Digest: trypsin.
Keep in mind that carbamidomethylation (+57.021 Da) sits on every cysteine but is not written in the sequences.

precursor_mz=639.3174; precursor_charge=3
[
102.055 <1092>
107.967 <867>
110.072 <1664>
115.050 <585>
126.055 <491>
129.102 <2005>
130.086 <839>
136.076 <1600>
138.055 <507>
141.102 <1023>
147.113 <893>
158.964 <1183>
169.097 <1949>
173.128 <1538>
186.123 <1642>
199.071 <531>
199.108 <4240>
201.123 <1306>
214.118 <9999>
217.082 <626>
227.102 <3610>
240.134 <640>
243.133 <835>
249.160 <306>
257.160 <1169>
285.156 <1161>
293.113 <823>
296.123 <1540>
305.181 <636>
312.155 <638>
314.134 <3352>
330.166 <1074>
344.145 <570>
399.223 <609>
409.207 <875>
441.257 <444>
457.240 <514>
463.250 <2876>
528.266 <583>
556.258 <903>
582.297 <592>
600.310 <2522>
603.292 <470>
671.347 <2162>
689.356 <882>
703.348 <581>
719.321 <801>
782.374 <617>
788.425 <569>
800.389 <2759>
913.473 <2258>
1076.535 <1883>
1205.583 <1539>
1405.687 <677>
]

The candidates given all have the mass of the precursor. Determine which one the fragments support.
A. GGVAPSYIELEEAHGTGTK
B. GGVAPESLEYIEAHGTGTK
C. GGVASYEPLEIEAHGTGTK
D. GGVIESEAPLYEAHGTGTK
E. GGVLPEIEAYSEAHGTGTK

GGVAPESLEYIEAHGTGTK, option B. b and y ions that find a matching peak: 9 for A, 16 for B, 11 for C, 9 for D and 8 for E.

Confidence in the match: very high, 99%
Interpreted peaks:
mz,ion
214.118,b3
199.108,PE-CO internal
227.102,PE internal
314.134,PES internal
463.250,y5
800.389,y8
600.310,y6
913.473,y9
671.347,y7
129.102,y1-H2O
169.097,AP internal
1076.535,y10
110.072,imm H
186.123,a3
136.076,imm Y
296.123,PES-H2O internal
1205.583,y11
173.128,SL-CO internal
201.123,SL internal
257.160,a4
285.156,b4
102.055,imm E
330.166,ESL internal
141.102,AP-CO internal
556.258,PESLE internal
147.113,y1
130.086,y1-NH3
243.133,LE internal
293.113,EY internal
719.321,PESLEY internal
1405.687,y13
312.155,ESL-H2O internal
305.181,y3
217.082,ES internal
782.374,y8-H2O
582.297,y6-H2O
115.050,b2
703.348,y13^2
199.071,ES-H2O internal
457.240,y9^2
603.292,y11^2